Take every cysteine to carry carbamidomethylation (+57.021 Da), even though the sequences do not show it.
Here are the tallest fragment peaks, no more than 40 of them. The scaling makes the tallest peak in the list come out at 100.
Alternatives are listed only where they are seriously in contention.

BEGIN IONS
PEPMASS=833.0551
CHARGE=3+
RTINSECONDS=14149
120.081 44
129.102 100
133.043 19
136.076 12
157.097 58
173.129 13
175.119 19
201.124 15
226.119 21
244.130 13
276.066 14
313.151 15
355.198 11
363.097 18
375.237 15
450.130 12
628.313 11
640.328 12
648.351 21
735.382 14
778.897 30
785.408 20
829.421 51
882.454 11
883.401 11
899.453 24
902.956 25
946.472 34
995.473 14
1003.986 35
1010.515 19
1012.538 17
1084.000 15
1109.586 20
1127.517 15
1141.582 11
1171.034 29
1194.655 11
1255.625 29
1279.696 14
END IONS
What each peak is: imm. F at 120.08; a1 at 129.10; imm. C(cam) at 133.04; b1 at 157.10; internal-LS-CO at 173.13; y1 at 175.12; internal-LS at 201.12; b2-H2O at 226.12; b2 at 244.13; internal-CD at 276.07; b3-H2O at 313.15; internal-SCD at 363.10; y3 at 375.24; internal-SSCD at 450.13; y10^2 at 628.31; y5 at 648.35; y12^2 at 735.38; y13^2 at 778.90; y6 at 785.41; y14^2 at 829.42; y7 at 899.45; y15^2 at 902.96; y16^2 at 946.47; y17-NH3^2 at 995.47; y17^2 at 1003.99; y8 at 1012.54; y18^2 at 1084.00; y19^2 at 1127.52; y9 at 1141.58; y20^2 at 1171.03; y10 at 1255.63
Leading candidate: (+43.01)-LSSCDSFTSTINELNHCLSLR - 99%
PTMs: carbamylation on the N-terminus | Chemical formula: C102H165N31O38S2 | Calculated monoisotopic mass: 2496.1373 Da | Precursor mass error: +2.5 ppm | Explained intensity: 86% | Backbone bonds with an ion: 17 of 20 | Protein: Bifunctional glutamate/proline--tRNA ligase (EPRS1, P07814) | Taxon: Homo sapiens

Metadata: Organism: Homo sapiens. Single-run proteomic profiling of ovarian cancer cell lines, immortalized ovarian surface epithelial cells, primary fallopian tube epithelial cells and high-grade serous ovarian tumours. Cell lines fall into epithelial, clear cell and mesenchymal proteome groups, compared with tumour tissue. The sample: material: cell line; strain: SNU119. The peptides come from proteins digested with trypsin. These are HCD spectra.